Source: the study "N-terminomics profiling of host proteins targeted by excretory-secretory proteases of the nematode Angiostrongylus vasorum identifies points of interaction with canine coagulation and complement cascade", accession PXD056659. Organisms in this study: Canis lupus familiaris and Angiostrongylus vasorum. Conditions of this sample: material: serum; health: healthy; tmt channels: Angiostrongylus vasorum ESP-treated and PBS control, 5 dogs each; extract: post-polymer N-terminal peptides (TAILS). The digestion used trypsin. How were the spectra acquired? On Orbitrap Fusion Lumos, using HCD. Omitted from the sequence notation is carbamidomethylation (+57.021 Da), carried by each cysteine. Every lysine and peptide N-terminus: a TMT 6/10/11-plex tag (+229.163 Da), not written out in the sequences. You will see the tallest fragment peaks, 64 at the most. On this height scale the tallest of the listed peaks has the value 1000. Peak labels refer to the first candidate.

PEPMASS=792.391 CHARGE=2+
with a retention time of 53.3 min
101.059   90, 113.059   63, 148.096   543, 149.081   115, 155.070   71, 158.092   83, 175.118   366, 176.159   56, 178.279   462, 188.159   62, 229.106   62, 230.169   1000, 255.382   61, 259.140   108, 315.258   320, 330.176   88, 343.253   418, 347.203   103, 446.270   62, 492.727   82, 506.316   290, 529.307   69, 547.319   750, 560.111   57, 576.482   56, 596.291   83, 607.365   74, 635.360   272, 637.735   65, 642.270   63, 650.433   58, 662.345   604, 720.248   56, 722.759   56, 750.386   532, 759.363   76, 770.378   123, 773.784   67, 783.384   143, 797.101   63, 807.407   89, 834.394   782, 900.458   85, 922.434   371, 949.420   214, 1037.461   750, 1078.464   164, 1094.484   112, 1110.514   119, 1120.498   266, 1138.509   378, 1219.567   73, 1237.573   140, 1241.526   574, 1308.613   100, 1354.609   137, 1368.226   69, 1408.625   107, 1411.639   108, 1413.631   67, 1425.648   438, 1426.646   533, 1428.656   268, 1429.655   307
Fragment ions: 175.118 [y1 +R], 347.203 [y3 +AT], 446.270 [y4 +V], 547.319 [y5 +T], 662.345 [y6 +D], 834.394 [y8 +GD], 949.420 [y9 +D], 1078.464 [y10 +E], 1241.526 [y11 +Y], 343.253 [b1 +L], 506.316 [b2 +Y], 635.360 [b3 +E], 750.386 [b4 +D], 807.407 [b5 +G], 922.434 [b6 +D], 1037.461 [b7 +D], 1138.509 [b8 +T], 1237.573 [b9 +V], 1308.613 [b10 +A], 158.092 [y1-NH3], 259.140 [y2-NH3], 330.176 [y3-NH3], 529.307 [y5-H2O], 759.363 [y7-H2O], 1120.498 [b8-H2O], 1219.567 [b9-H2O], 315.258 [a1], 607.365 [a3], 1110.514 [a8], 783.384 [prec-H2O++], 230.169 [cleaved tag]
Match: LYEDGDDTVATR
Confidence in the match: very high, 99%
Close rivals: none close
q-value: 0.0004
Observed mass: 1582.767 Da
Cleavage: one end was not made by the enzyme
Order not fixed by the main ion series: none